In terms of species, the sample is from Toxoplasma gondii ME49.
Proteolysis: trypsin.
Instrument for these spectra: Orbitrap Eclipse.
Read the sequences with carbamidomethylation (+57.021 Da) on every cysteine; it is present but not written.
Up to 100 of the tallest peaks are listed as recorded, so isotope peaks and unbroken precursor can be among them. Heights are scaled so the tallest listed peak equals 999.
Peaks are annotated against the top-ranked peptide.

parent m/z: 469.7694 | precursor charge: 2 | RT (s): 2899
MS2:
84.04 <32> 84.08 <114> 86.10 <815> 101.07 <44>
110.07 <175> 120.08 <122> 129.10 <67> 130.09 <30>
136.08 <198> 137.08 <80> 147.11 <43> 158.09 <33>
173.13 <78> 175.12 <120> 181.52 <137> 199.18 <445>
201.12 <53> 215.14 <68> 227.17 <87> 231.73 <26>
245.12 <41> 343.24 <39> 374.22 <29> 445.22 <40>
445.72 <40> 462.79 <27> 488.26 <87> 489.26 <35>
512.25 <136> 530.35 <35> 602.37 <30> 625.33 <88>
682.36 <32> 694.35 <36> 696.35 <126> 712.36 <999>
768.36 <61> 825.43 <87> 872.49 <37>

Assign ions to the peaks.
175.12: y1 +R; 512.25: y4 +SYS; 625.33: y5 +L; 712.36: y6 +S; 227.17: b2 +LI; 158.09: y1-NH3; 245.12: y2-NH3; 694.35: y6-H2O; 199.18: a2; 173.13: internal IS-CO; 201.12: internal IS; 86.10: Imm-L/I; 136.08: Imm-Y

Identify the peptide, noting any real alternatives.
LISLSYSR (prob. 0.99)

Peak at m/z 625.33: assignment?
m/z 625.33 corresponds to y5, i.e. the last 5 residues (LSYSR), charge 1+.

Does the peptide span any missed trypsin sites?
No site was missed.